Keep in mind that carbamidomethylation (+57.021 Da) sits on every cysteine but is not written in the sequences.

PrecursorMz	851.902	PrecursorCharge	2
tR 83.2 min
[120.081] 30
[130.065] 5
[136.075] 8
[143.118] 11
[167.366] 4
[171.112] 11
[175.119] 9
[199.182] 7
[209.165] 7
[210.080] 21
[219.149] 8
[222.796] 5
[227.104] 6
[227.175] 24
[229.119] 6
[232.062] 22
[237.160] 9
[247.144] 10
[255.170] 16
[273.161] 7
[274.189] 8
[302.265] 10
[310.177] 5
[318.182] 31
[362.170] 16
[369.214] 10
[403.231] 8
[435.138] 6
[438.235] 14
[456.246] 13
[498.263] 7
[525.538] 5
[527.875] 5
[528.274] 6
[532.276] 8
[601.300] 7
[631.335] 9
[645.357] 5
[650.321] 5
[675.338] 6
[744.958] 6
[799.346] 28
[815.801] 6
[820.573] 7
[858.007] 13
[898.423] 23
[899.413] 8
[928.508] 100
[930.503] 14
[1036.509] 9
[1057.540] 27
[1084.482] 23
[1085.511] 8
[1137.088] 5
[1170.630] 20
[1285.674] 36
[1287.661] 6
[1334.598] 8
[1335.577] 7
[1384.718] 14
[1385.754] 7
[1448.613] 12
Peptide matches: {"[Acetyl]-VLNSYWVGEDSTYK": "85%"}
PTMs: acetylation on the N-terminus; Molecular formula: C78H111N17O26; Theoretical neutral mass: 1701.7886 Da; Share of listed intensity explained: 26%; Bonds covered: 8 of 13; Source protein: Large ribosomal subunit protein eL15 (Rpl15, Q9CZM2); Residues: 115-128; Species: Mus musculus
Fragment assignments: 136.075 Imm-Y, 227.175 a2, 237.160 b2-18, 255.170 b2, 310.177 y2, 369.214 b3, 438.235 b4-18, 456.246 b4, 498.263 y4, 601.300 b5-18, 799.346 y7, 898.423 y8, 1084.482 y9, 1334.598 y11, 1448.613 y12

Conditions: Species sampled: Mus musculus. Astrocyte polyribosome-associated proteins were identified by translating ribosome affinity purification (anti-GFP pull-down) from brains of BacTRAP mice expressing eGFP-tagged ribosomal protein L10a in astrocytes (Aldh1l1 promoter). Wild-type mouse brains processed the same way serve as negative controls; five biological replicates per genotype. The enzyme used for digestion was trypsin. These are HCD spectra acquired on Q Exactive HF.